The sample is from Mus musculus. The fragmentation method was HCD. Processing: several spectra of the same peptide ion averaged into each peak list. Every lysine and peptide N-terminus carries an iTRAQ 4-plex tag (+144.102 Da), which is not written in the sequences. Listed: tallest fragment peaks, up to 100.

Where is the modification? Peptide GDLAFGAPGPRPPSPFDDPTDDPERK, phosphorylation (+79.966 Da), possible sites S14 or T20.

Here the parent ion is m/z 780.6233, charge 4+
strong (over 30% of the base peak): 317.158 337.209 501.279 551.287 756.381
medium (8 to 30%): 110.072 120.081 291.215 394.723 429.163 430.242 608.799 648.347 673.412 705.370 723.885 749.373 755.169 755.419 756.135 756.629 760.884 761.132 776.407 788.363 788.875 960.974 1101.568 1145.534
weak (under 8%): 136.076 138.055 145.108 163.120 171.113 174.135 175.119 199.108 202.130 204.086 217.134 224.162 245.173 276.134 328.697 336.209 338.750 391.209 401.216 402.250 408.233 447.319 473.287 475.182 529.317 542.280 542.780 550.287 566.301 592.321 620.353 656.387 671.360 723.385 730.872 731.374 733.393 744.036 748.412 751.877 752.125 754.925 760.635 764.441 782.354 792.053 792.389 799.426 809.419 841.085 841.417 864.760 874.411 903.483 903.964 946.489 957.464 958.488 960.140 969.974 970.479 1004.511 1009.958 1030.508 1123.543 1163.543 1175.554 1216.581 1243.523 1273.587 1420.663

The site is S14, and the peptide is written GDLAFGAPGPRPPS(+79.97)PFDDPTDDPERK. S14 fits y8²⁺ at 551.287, y9²⁺ at 608.799 and y8 at 1101.568; the alternative, T20, fails to.

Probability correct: 99%
Ions assigned:
  120.081 F immonium
  145.108 whole tag
  171.113 int. PT-CO
  174.135 a1
  199.108 int. PT
  202.130 b1
  224.162 y2²⁺
  276.134 int. AFG
  291.215 y1
  317.158 b2
  328.697 y4-NH3²⁺
  337.209 y4²⁺
  394.723 y5²⁺
  402.250 a3
  408.233 int. PGPR
  429.163 int. DDPT
  430.242 b3
  447.319 y2
  473.287 a4
  475.182 int. PFDD
  501.279 b4
  542.280 y8-H2O²⁺
  542.780 y8-H2O²⁺+i
  551.287 y8²⁺
  592.321 b11²⁺
  608.799 y9²⁺
  620.353 a5
  648.347 b5
  656.387 y4-NH3
  673.412 y4
  705.370 b6
  723.885 b14-H3PO4²⁺
  748.412 a7
  756.135 precursor-H3PO4⁴⁺
  756.381 precursor-H3PO4⁴⁺+i
  756.629 precursor-H3PO4⁴⁺+2i
  776.407 b7
  960.974 b18-H3PO4²⁺
  1004.511 y7
  1009.958 b18²⁺
  1101.568 y8
  1123.543 y19-H3PO4²⁺
  1163.543 y19-H2O²⁺